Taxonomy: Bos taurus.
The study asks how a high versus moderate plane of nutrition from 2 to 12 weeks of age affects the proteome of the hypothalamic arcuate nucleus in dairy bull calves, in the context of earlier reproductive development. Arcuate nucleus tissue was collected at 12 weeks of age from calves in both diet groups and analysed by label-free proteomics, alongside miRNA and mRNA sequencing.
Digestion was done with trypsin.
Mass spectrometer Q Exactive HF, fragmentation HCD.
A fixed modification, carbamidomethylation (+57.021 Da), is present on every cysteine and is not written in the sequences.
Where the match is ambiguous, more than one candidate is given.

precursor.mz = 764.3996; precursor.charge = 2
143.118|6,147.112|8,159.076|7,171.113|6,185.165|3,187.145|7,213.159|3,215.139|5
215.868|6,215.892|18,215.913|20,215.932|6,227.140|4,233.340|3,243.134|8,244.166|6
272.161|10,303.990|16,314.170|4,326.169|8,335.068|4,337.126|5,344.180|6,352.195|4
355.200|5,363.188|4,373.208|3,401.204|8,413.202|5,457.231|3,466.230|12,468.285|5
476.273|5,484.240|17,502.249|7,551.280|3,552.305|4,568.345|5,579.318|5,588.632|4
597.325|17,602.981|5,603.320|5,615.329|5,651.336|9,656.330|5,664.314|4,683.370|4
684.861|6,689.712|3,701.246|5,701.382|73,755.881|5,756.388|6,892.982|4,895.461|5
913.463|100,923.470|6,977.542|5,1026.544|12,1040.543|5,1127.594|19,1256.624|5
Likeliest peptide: SALETLPDPGALSEK
Est. probability: 99%
Alternatives: n/a
Molecular formula: C66H110N16O25; Precursor error: +1.2 ppm; Backbone bonds with an ion: 9 of 14; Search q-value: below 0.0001; Observed mass: 1526.785 Da
Ion assignments:
143.118|6 [?],147.112|8 [y1],159.076|7 [b2],171.113|6 [?],185.165|3 [?],187.145|7 [internal TL-CO],213.159|3 [?],215.139|5 [internal TL]
215.868|6 [?],215.892|18 [?],215.913|20 [?],215.932|6 [?],227.140|4 [?],233.340|3 [?],243.134|8 [internal LE],244.166|6 [a3]
272.161|10 [b3],303.990|16 [?],314.170|4 [internal ALE],326.169|8 [internal LPD],335.068|4 [?],337.126|5 [?],344.180|6 [internal LET],352.195|4 [?]
355.200|5 [?],363.188|4 [y3],373.208|3 [a4],401.204|8 [b4],413.202|5 [?],457.231|3 [y9²⁺],466.230|12 [?],468.285|5 [?]
476.273|5 [y4],484.240|17 [b5-H2O],502.249|7 [b5],551.280|3 [internal PDPGAL],552.305|4 [?],568.345|5 [?],579.318|5 [?],588.632|4 [?]
597.325|17 [b6-H2O],602.981|5 [?],603.320|5 [?],615.329|5 [b6],651.336|9 [?],656.330|5 [?],664.314|4 [?],683.370|4 [y7-H2O]
684.861|6 [?],689.712|3 [?],701.246|5 [?],701.382|73 [y7],755.881|5 [prec-NH3²⁺],756.388|6 [prec-NH3²⁺ M+1],892.982|4 [?],895.461|5 [y9-H2O]
913.463|100 [y9],923.470|6 [?],977.542|5 [?],1026.544|12 [y10],1040.543|5 [?],1127.594|19 [y11],1256.624|5 [y12]